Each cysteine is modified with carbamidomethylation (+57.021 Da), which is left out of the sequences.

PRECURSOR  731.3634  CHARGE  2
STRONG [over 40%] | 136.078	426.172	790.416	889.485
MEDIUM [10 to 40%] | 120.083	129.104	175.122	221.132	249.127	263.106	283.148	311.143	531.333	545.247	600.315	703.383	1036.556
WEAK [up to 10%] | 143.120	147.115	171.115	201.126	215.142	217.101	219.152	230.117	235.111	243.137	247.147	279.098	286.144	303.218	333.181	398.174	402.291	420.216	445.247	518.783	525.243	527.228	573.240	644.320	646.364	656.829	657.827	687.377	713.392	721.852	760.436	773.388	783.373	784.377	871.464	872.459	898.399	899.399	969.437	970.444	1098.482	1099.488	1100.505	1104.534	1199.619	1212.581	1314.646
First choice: FDYFVSGDEVKR
Conf.: secure
Chemical formula: C67H96N16O21 | Monoisotopic mass: 1460.6936 Da | Mass error: +12.8 ppm | Source protein: HAD family phosphatase (RAK27_16300, A0AAW9K307) | Position in protein: 131-142 | Organism: Carnobacterium maltaromaticum | Measured neutral mass: 1460.712 Da | Order taken from the database: none
Explained peaks: 120.083 [F immonium], 136.078 [Y immonium], 175.122 [y1], 219.152 [internal FV-CO], 235.111 [a2], 247.147 [internal FV], 263.106 [b2], 283.148 [internal YF-CO], 303.218 [y2], 311.143 [internal YF], 398.174 [a3], 402.291 [y3], 426.172 [b3], 445.247 [y8^2], 518.783 [y9^2], 525.243 [internal DYFV], 531.333 [y4], 545.247 [a4], 573.240 [b4], 600.315 [y10^2], 646.364 [y5], 657.827 [y11^2], 703.383 [y6], 773.388 [y7-NH3], 790.416 [y7], 872.459 [y8-NH3], 889.485 [y8], 1036.556 [y9], 1199.619 [y10], 1314.646 [y11]

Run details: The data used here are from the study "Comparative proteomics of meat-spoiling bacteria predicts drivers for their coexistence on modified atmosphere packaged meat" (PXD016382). Sample details: material: bacterial cells; medium: meat simulation medium; time: exponential growth phase. Digestion protease: trypsin. Fragmentation was carried out by HCD, with Q Exactive HF-X as the instrument.